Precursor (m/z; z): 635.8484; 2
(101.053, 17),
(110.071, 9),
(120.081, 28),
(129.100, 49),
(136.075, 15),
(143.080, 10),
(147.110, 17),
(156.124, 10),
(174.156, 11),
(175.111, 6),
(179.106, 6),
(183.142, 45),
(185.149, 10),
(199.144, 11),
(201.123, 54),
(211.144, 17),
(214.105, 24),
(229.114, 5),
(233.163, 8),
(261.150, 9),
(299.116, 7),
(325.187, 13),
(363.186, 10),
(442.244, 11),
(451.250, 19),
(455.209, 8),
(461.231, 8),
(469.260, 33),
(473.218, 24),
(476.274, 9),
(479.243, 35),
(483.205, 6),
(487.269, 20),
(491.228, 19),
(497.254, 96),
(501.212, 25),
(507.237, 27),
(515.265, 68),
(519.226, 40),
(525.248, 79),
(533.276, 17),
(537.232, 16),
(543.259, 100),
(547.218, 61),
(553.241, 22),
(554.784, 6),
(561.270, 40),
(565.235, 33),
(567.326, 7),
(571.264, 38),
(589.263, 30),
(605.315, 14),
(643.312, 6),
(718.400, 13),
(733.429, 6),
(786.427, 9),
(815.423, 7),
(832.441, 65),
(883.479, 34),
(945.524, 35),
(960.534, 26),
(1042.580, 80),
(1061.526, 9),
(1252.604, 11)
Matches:
1) DIPLNIELSEK | firm
Monoisotopic mass: 1269.6816 Da; Error: +0.5 ppm; Matched intensity: 19%; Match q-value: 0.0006; Measured neutral mass: 1269.682 Da
Peak assignments:
| m/z | ion |
|---|---|
| 1042.580 | y9 |
| 832.441 | y7 |
| 201.123 | a2 |
| 945.524 | y8 |
| 147.110 | y1 |
| 605.315 | y5 |
| 718.400 | y6 |
| 363.186 | y3 |
| 476.274 | y4 |
| 815.423 | y7-NH3 |

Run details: Digest: trypsin.